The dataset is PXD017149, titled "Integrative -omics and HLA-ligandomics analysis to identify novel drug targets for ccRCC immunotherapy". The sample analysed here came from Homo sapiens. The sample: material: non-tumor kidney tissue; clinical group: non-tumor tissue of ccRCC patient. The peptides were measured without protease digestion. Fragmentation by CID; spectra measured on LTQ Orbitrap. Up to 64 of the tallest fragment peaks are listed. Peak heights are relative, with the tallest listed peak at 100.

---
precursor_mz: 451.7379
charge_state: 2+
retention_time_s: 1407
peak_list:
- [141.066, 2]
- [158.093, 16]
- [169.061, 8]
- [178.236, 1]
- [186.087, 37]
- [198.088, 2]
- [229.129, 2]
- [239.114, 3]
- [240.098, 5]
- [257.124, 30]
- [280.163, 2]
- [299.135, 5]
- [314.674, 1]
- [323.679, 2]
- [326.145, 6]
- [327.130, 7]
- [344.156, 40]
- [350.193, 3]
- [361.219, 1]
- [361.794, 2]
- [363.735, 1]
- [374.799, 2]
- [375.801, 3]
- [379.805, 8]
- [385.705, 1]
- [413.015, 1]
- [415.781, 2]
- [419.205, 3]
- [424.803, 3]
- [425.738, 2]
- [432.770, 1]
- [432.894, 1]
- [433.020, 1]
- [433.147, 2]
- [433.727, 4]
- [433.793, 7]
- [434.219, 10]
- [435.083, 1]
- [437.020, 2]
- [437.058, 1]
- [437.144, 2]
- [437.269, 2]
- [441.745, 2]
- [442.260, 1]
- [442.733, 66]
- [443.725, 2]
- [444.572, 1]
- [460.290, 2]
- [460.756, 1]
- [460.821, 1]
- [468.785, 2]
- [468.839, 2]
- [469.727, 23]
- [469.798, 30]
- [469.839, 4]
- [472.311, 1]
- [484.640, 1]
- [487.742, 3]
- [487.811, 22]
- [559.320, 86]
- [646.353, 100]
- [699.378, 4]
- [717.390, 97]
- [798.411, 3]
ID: NAASPTSVR (confidence 0.99)
Chemical formula: C36H63N13O14
Matched intensity: 75%
Bond coverage: 4 of 8
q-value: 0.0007
Protein match: Sideroflexin-2 (SFXN2, Q96NB2)
Protein positions: 136-144
Organism: Homo sapiens
Neutral mass: 901.461 Da
Order not shown by the fragments: N1-A2, P5-T6, S7-R9
Ion assignments:
mz,ion
361.219,y3
559.320,y5
280.163,y5^2
646.353,y6
323.679,y6^2
717.390,y7
186.087,b2
257.124,b3
344.156,b4
314.674,y6-18^2
699.378,y7-18
350.193,y7-18^2
169.061,b2-17
239.114,b3-18
240.098,b3-17
326.145,b4-18
327.130,b4-17
158.093,a2
229.129,a3
442.733,prec-18^2